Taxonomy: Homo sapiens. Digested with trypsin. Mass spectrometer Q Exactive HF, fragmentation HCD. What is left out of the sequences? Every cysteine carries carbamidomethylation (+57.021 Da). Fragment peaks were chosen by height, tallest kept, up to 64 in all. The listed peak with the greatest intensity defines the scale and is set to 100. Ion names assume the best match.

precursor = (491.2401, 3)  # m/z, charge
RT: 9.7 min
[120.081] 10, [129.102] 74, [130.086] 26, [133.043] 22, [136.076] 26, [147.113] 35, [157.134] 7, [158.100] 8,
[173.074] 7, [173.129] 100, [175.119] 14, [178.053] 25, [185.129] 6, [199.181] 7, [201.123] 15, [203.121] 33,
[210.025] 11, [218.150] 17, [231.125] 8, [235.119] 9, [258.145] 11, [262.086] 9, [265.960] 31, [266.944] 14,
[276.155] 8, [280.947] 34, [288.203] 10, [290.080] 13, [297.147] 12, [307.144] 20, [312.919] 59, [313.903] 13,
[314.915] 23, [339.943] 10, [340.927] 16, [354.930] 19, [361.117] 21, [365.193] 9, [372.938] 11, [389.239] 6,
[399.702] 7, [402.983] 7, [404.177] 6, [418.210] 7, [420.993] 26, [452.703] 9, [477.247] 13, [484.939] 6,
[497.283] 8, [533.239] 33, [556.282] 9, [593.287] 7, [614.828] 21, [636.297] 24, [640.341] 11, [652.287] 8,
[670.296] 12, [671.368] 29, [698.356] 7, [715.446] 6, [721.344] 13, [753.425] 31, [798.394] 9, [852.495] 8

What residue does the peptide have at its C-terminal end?
K (lysine).

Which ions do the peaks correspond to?
y1+ 147.11
y2+ 307.14
y4+ 533.24
y5+ 670.30
y6+ 798.39
y6++ 399.70
y9++ 556.28
y10++ 636.30
b2+ 201.12
y1-H2O+ 129.10
y1-NH3+ 130.09
y5-H2O+ 652.29
a2+ 173.13
internal CEA 361.12
immonium C(cam) 133.04

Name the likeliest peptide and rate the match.
SLCEALKHPECK
Confidence in the match: 99%
Other candidates: none in contention

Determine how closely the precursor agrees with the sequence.
Compared with the calculated m/z (491.2392), the error amounts to +1.7 ppm.

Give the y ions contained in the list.
y1, y2, y4, y5, y6, y9 and y10.

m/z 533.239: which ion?
m/z 533.239 is assigned as y4+, that is, the last 4 residues (PECK), charge 1+.

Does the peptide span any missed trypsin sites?
1, after K7.